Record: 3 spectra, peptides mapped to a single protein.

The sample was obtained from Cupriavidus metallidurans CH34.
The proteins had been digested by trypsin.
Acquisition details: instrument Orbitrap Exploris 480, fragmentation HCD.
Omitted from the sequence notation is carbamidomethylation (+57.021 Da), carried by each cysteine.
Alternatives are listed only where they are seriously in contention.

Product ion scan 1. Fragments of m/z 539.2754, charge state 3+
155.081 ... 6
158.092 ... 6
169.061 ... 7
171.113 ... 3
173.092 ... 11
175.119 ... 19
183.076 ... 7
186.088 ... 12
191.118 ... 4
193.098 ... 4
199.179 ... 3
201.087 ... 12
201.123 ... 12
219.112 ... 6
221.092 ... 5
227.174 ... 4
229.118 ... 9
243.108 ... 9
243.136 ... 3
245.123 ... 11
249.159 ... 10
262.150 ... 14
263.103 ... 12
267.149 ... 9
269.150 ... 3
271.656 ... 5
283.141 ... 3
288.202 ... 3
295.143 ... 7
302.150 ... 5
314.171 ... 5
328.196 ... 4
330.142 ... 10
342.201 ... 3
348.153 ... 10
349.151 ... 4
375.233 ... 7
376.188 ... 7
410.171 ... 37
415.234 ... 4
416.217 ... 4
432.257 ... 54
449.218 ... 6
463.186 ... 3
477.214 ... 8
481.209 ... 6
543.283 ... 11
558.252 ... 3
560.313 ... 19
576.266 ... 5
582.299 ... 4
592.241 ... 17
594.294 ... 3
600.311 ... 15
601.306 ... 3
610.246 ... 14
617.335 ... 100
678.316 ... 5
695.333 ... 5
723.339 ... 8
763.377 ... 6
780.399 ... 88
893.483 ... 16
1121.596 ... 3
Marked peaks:
175.119  y(1) +R
262.150  y(2) +S
375.233  y(3) +I
432.257  y(4) +G
560.313  y(5) +Q
617.335  y(6) +G
780.399  y(7) +Y
893.483  y(8) +L
1121.596  y(10) +DI
201.087  b(2) +EA
348.153  b(3) +F
610.246  b(5) +FD
723.339  b(6) +I
158.092  y(1)-NH3
245.123  y(2)-NH3
415.234  y(4)-NH3
543.283  y(5)-NH3
271.656  y(5)-H2O²⁺
600.311  y(6)-NH3
763.377  y(7)-NH3
183.076  b(2)-H2O
330.142  b(3)-H2O
477.214  b(4)-H2O
592.241  b(5)-H2O
173.092  a(2)
171.113  GI internal
186.088  GQ internal
191.118  AF-CO internal
193.098  YG-CO internal
199.179  IL-CO internal
201.123  IS internal
219.112  AF internal
221.092  YG internal
227.174  IL internal
229.118  DI internal
243.108  GQG internal
263.103  FD internal
267.149  FF-CO internal
295.143  FF internal
342.201  DIL internal
349.151  YGQ internal
376.188  FDI internal
410.171  FFD internal
481.209  AFFD internal
Assignment: EAFFDILYGQGISR
Estimated confidence: almost certain, 99%
Other possibilities: none in contention

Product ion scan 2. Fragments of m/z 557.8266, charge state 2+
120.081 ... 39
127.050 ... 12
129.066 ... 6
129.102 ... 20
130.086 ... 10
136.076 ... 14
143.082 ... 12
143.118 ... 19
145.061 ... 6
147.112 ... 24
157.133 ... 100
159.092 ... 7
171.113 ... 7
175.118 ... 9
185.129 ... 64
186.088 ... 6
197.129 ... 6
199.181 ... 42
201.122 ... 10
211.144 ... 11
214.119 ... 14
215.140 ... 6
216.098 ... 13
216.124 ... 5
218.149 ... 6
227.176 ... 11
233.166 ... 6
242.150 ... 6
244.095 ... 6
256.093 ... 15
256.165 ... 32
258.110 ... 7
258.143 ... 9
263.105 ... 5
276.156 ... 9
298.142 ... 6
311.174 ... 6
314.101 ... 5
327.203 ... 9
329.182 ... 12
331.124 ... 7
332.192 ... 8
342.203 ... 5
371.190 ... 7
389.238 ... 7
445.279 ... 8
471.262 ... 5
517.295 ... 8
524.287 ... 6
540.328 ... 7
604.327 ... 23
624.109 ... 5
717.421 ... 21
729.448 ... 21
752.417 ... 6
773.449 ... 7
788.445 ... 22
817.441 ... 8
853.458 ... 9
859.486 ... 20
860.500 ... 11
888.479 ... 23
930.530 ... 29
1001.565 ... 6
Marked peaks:
147.112  y(1) +K
276.156  y(2) +E
389.238  y(3) +I
517.295  y(4) +Q
604.327  y(5) +S
717.421  y(6) +L
788.445  y(7) +A
859.486  y(8) +A
930.530  y(9) +A
185.129  b(2) +AL
256.165  b(3) +A
327.203  b(4) +A
129.102  y(1)-H2O
130.086  y(1)-NH3
258.143  y(2)-H2O
157.133  a(2)
143.082  AA internal
201.122  LS internal
214.119  AAA internal
216.098  SQ internal
242.150  QI internal
329.182  LSQ internal
371.190  QIE internal
Assignment: ALAAALSQIEK
Estimated confidence: almost certain, 99%
Other possibilities: none in contention

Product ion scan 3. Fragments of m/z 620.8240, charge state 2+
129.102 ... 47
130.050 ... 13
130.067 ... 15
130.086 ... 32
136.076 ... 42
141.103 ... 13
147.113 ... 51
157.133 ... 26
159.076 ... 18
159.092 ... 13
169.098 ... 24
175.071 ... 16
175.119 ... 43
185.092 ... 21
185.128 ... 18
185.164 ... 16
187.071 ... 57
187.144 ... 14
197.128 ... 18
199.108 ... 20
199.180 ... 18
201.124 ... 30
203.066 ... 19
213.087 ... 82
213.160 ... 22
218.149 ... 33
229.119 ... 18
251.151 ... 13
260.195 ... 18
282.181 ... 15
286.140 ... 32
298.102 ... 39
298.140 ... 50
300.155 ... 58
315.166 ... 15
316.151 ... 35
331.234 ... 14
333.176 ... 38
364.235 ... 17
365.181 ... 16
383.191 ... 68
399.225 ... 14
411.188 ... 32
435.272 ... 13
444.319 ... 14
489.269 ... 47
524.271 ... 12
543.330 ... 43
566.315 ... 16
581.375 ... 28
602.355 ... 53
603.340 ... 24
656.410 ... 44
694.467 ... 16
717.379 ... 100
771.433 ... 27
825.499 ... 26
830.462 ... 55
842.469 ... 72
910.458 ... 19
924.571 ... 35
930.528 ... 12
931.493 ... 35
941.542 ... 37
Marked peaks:
147.113  y(1) +K
218.149  y(2) +A
333.176  y(3) +D
489.269  y(5) +GV
602.355  y(6) +L
717.379  y(7) +D
830.462  y(8) +I
298.102  b(3) +[-17.0265]-QGE
411.188  b(4) +I
524.271  b(5) +I
129.102  y(1)-H2O
130.086  y(1)-NH3
201.124  y(2)-NH3
315.166  y(3)-H2O
316.151  y(3)-NH3
383.191  a(4)
286.140  DLG internal
300.155  GEI internal
399.225  IDLG internal
Assignment: [-17.0265]-QGEIIDLGVDAK
Estimated confidence: almost certain, 99%
Other possibilities: none in contention

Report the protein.
Protein RecA (recA, Q1LR74).

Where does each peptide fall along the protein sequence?
ALAAALSQIEK (17-27), EAFFDILYGQGISR (266-279), QGEIIDLGVDAK (280-291).

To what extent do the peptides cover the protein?
Coverage = 37/353 residues = 10%.